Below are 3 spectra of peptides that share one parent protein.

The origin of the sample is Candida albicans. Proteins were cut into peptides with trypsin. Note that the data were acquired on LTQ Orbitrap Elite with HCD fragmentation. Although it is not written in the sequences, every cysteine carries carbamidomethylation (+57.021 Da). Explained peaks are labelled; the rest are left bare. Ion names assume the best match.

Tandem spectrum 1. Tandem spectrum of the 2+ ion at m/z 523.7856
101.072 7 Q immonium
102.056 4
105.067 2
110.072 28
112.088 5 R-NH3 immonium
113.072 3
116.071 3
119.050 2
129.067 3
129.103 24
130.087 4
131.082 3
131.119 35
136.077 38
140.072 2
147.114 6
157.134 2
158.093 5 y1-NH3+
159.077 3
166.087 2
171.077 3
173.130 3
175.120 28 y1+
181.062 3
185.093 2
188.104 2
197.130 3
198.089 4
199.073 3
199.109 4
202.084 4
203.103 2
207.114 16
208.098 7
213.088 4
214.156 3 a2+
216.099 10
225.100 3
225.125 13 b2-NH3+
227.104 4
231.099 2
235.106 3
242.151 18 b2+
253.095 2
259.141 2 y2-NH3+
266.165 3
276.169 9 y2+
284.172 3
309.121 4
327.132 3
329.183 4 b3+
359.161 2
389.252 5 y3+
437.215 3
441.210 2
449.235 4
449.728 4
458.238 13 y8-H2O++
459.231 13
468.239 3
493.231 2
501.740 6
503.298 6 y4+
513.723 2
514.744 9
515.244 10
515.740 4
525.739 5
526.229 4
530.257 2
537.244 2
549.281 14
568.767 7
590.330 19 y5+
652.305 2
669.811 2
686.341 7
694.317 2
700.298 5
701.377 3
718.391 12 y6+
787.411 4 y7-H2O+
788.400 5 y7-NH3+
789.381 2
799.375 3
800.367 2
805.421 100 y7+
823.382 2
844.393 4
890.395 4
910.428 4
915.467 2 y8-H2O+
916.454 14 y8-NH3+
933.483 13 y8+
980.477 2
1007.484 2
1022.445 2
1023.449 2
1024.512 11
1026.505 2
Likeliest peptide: IQSQSNLTR 99%

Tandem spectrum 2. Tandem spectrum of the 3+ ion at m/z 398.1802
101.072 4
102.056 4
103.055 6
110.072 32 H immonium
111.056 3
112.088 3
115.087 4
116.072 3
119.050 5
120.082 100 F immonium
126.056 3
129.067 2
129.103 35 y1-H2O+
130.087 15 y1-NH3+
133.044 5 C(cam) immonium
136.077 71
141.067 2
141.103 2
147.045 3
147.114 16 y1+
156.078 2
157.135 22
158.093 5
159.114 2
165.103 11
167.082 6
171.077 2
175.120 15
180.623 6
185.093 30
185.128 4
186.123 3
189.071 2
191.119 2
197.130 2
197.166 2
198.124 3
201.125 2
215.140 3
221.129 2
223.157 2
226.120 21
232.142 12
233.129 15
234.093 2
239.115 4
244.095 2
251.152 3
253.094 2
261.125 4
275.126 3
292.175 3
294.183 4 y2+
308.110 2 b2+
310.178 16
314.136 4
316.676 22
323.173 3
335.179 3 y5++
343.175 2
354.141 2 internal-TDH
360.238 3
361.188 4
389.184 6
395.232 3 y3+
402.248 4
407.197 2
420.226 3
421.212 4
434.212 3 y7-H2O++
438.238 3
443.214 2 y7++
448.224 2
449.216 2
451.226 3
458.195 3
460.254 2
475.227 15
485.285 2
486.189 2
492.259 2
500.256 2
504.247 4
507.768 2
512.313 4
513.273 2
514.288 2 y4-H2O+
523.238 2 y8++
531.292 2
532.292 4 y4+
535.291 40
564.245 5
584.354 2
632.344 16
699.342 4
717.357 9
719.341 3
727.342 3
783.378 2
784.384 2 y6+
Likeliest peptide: FCTDHHTFK 99%
Likely also present: RYEDPEVQR [z=3] - 175.120 y1+, 402.248 y3+, 449.216 b3+, 531.292 y4+, 564.245 b4+

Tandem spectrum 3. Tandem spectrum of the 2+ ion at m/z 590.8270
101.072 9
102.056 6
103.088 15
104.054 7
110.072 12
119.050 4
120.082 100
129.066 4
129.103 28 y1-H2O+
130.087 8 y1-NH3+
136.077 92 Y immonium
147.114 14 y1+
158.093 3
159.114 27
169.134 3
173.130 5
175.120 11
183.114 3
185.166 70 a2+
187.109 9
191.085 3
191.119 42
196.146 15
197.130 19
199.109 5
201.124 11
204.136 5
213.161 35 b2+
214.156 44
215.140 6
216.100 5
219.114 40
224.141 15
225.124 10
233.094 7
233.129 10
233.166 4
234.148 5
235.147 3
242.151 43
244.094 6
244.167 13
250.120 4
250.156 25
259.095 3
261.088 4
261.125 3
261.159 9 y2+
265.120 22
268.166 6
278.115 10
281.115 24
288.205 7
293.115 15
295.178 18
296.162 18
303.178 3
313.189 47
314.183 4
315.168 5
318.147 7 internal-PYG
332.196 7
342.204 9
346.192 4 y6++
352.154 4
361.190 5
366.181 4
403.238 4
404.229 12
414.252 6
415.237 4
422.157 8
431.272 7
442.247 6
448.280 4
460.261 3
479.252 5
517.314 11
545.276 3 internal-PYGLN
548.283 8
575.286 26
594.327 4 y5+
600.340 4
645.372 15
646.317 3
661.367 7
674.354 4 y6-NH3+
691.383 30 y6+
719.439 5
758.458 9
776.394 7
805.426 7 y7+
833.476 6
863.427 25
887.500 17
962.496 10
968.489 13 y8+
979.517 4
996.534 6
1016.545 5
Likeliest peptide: IVYNPYGLNK 99%
Likely also present: YEELQITAGR [z=2] - 175.120 y1+, 293.115 b2+, 303.178 y3+, 404.229 y4+, 422.157 b3+, 517.314 y5+, 645.372 y6+, 758.458 y7+, 887.500 y8+, 1016.545 y9+

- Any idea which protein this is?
  non-specific serine/threonine protein kinase (PTK2, Q5A4M7).

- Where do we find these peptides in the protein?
  IVYNPYGLNK (167-176), IQSQSNLTR (301-309), FCTDHHTFK (476-484).

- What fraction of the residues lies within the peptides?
  covered=28; length=812 residues; coverage=3%